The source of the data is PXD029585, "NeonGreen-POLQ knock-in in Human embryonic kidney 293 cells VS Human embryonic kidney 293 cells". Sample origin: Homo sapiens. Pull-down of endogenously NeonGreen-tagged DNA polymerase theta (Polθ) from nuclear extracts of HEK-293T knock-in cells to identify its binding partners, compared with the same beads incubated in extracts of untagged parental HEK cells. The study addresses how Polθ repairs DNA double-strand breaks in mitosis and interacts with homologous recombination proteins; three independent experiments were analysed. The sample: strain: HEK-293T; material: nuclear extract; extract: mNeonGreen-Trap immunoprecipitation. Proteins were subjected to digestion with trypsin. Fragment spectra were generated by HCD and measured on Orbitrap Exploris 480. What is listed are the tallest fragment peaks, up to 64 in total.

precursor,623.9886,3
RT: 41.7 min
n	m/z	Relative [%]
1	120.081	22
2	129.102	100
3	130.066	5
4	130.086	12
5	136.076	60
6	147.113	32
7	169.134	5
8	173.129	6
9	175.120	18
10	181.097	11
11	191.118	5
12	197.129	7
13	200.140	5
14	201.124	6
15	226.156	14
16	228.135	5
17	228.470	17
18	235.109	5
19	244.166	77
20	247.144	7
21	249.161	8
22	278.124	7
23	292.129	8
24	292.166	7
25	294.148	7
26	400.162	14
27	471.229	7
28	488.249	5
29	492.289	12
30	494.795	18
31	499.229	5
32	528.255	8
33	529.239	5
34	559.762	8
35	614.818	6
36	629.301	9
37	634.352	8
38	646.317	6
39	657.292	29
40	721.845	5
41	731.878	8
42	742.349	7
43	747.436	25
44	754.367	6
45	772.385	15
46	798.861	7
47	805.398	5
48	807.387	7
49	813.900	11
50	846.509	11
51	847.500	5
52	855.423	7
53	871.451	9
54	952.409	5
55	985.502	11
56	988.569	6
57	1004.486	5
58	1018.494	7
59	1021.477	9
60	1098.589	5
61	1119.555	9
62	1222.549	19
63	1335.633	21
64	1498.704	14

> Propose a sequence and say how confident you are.
KYICTYINVQERDPK 0.99

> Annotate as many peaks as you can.
147.11 = y1 +K | 244.17 = y2 +P | 772.39 = y6 | 871.45 = y7 +V | 985.50 = y8 +N | 1098.59 = y9 +I | 292.17 = b2 +KY | 813.90 = b13++ | 129.10 = y1-H2O | 130.09 = y1-NH3 | 226.16 = y2-H2O | 754.37 = b6-H2O | 805.40 = b13-NH3++ | 529.24 = QERD internal | 136.08 = immonium Y